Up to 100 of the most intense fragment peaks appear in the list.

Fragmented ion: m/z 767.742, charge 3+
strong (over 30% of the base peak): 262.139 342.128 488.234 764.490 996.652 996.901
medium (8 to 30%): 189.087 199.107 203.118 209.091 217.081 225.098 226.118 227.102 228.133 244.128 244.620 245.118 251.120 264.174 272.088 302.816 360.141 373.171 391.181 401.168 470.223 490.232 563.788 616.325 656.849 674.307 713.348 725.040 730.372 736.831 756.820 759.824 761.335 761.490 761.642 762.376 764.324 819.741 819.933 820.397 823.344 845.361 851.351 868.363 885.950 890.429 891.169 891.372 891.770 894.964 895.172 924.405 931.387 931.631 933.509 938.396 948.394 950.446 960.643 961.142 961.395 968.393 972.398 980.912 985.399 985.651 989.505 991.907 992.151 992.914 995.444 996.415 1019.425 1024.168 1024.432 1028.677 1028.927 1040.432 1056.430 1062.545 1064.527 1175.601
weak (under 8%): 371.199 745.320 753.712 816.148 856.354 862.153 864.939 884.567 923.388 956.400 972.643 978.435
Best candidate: SGGPHGAGVLGVHLEGPFISREK
Assignment confidence: 0.60
Next best: anything else - 0.40
Measured neutral mass: 2300.204 Da
Labelled peaks: b13++ (563.788), y8 (933.509), b12 (989.505), y9 (1062.545), b11 (890.429), b16++ (713.348), y11++ (656.849)

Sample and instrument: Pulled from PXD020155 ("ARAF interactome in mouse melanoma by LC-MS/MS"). The material is from Mus musculus. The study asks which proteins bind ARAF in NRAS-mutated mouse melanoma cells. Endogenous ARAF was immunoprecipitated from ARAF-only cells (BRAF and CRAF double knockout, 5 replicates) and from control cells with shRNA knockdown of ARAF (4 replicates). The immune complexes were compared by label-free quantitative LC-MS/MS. Recorded for this sample: strain: NRAS-mutated mouse melanoma cells; material: cultured melanoma cells; medium: HAM F-12 with 10% fetal bovine serum; extract: anti-ARAF immunoprecipitation, on-bead tryptic digest. Digestion enzyme: trypsin. Tandem mass spectra were obtained on Q Exactive HF-X by means of HCD fragmentation.